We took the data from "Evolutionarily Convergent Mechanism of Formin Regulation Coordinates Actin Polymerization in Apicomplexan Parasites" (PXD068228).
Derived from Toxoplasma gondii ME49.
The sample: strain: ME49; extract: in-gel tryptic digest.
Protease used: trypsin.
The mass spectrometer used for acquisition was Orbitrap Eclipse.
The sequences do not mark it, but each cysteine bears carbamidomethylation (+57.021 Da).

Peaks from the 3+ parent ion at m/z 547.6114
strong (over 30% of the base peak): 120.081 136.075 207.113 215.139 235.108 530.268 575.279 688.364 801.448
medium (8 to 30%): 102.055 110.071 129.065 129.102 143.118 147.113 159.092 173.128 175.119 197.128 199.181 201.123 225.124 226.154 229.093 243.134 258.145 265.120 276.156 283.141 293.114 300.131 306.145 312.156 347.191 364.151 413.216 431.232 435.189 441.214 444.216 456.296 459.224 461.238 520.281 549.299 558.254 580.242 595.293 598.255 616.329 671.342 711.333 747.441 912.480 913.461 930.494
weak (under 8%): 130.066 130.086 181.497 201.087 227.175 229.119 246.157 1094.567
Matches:
* EISFAYEILNNAEK (confidence 99%)
Calculated mass: 1639.8094 Da
Precursor mass error: +1.8 ppm
Backbone bonds with an ion: 9 of 13
Protein: DnaJ protein, putative (TGME49_258390, A0A125YTQ1)
Location: 93-106
Species: Toxoplasma gondii
Residues whose order the peaks leave open: E1-I2, S3-Y6
Annotation: a1 102.055 | F immonium 120.081 | y1-H2O 129.102 | y2-NH3²⁺ 130.066 | y1-NH3 130.086 | Y immonium 136.075 | y1 147.113 | internal-IS-CO 173.128 | internal-IL-CO 199.181 | internal-AE 201.087 | internal-IS 201.123 | internal-SF-CO 207.113 | a2 215.139 | b2-H2O 225.124 | internal-IL 227.175 | internal-NN 229.093 | internal-SF 235.108 | b2 243.134 | y2-H2O 258.145 | internal-YE-CO 265.120 | y2 276.156 | internal-YE 293.114 | internal-NNA 300.131 | internal-SFA 306.145 | b3-H2O 312.156 | y3 347.191 | internal-AYE 364.151 | internal-LNNA 413.216 | y4-NH3 444.216 | b4-H2O 459.224 | y4 461.238 | b5-H2O 530.268 | y5-NH3 558.254 | y5 575.279 | y6-NH3 671.342 | y6 688.364 | b6 711.333 | y7 801.448 | y8-H2O 912.480 | y8-NH3 913.461 | y8 930.494